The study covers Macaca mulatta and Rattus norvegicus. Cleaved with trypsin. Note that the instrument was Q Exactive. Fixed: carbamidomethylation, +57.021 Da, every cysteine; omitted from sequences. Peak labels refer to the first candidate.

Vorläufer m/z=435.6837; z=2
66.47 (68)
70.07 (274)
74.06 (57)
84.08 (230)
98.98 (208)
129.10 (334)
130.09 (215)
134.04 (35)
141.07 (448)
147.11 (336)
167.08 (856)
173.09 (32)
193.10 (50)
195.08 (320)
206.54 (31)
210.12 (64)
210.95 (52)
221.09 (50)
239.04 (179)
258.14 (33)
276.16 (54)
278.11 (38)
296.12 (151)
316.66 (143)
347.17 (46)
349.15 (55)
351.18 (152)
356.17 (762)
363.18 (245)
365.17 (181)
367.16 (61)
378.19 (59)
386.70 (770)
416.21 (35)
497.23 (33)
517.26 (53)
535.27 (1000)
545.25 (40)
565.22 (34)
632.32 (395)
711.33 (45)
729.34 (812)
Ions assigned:
ion	m/z
Imm-P	70.07
Imm-T	74.06
Imm-K-NH3	84.08
y1-H2O	129.10
y1-NH3	130.09
b2-H3PO4	141.07
y1	147.11
internal TA	173.09
b2	239.04
y2-H2O	258.14
y2	276.16
y6^2	316.66
y7-H3PO4^2	351.18
y3	363.18
precursor-H3PO4^2	386.70
y4-H2O	416.21
b6-H3PO4	497.23
y5-H2O	517.26
y5	535.27
y6	632.32
Proposed peptide: AS[+79.9663]PTASEK, probability 0.99
Elemental formula: C32H56N9O17P
Monoisotopic mass: 869.3532 Da
Precursor error: -0.4 ppm
Intensity explained: 56%
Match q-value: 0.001
Organism: Rattus norvegicus
Observed mass: 869.353 Da